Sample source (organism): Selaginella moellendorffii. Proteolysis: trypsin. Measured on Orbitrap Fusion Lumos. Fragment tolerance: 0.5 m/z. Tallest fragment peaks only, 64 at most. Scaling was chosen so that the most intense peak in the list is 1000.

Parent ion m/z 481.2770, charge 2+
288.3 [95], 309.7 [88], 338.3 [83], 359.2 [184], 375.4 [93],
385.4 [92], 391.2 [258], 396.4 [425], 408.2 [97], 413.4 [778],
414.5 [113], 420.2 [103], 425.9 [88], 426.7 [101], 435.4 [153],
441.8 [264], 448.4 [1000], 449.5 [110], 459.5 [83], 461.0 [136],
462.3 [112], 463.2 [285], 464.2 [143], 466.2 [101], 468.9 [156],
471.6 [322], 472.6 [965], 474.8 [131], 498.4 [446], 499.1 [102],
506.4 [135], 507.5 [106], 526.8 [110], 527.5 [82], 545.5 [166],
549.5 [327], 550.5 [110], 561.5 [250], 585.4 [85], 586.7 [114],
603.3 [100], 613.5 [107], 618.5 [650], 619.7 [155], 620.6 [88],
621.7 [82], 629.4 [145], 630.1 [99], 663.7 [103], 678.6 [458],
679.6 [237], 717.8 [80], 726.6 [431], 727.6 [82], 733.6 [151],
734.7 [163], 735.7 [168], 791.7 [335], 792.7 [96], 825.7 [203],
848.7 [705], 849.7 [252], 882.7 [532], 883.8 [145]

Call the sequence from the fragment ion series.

The precursor is at m/z 481.2770, its charge is 2+, and its neutral mass is 960.539 Da.

y fragments, read from the C-terminus, starting with one water and one proton (19.018):
y2 288.3: +269.3 = a gap that fits L/I + R (order open)
y3 435.4: +147.1 = F
y4 549.5: +114.1 = N
y5 678.6: +129.1 = E
y6 791.7: +113.1 = L/I
y7 848.7: +57.0 = G
From the final y ion to the full peptide (MH+): 112.8 = L/I

b series, N-terminal residue first, counted from a proton (1.007):
b 413.4: +412.4 = residues left unassigned
b 527.5: +114.1 = N
MH+ minus water minus the last b ion: 416.0 = residues left unassigned

Sequence with mass gaps: LGLENF[gap 269.3]. Mass does not tell L from I, so L stands for either.

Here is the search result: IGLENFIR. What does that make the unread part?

Gap 269.3 -> IR (269.185)
Total: 960.539 Da calculated, 960.539 Da from the precursor.

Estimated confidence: probable
Labelled peaks:
288.3,y2
396.4,y6^2
413.4,b4
414.5,b4 isotope
435.4,y3
472.6,parent-18^2
527.5,b5
549.5,y4
550.5,y4 isotope
678.6,y5
679.6,y5 isotope
791.7,y6
792.7,y6 isotope
848.7,y7
849.7,y7 isotope